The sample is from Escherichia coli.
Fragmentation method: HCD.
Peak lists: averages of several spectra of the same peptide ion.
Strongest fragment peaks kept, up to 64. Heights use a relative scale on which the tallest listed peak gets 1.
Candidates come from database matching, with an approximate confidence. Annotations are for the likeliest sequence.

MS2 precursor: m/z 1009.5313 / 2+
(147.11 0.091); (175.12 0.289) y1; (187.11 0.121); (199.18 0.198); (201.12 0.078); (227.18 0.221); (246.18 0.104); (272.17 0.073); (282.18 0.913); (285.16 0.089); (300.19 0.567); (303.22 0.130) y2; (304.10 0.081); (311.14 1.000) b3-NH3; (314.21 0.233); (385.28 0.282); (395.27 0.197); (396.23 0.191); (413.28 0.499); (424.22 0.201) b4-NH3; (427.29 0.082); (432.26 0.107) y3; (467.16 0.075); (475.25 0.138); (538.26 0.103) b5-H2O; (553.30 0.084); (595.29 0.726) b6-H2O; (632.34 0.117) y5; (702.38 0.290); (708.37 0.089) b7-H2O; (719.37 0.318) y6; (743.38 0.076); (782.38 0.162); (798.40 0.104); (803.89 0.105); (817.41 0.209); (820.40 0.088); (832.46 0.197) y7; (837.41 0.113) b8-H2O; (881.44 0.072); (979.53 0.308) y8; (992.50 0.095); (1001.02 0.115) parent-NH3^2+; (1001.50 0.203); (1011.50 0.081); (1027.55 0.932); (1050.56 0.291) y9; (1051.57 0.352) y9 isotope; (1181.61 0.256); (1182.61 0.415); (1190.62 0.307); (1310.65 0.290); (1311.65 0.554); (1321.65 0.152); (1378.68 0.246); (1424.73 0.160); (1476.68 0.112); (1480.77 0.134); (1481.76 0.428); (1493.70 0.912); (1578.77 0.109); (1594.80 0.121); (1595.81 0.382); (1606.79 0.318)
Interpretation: QAQIN[+0.9840]GLEIAFLSAEEKR
P(correct): 90%
PTMs: deamidation on N5 | Formula: C88H144N24O30 | Calculated mass: 2017.0480 Da | Explained intensity: 28%